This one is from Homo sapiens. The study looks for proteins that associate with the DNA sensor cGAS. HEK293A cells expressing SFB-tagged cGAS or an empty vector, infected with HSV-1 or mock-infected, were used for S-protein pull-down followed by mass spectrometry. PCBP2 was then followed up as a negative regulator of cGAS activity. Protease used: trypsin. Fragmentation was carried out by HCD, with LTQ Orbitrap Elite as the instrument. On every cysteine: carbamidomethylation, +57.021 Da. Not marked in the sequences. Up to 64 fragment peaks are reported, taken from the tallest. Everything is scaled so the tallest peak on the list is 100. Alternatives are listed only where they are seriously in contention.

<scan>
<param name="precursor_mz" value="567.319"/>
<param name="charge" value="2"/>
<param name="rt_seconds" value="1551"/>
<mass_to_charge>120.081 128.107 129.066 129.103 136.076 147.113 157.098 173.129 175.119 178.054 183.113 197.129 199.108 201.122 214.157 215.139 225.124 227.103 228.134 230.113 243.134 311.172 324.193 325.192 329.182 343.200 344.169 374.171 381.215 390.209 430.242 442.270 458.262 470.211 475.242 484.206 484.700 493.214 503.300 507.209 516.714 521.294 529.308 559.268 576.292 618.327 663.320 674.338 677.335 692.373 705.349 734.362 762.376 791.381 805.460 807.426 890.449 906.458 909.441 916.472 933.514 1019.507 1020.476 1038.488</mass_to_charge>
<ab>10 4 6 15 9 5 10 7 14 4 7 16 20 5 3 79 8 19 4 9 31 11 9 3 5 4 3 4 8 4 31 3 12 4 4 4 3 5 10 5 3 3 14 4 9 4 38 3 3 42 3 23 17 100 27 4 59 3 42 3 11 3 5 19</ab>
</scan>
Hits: {"VTQLYVPASR": "very strong, 99%"}
PTMs: none; Matched intensity: 23%; Stretches of unproven order: V1-T2, P7-S9
Peaks accounted for:
136.076: imm(Y)
173.129: a2
175.119: y1
183.113: b2-H2O
201.122: b2
311.172: b3-H2O
329.182: b3
343.200: internal TQL
430.242: y4
442.270: b4
458.262: y8-H2O++
529.308: y5
692.373: y6
805.460: y7
933.514: y8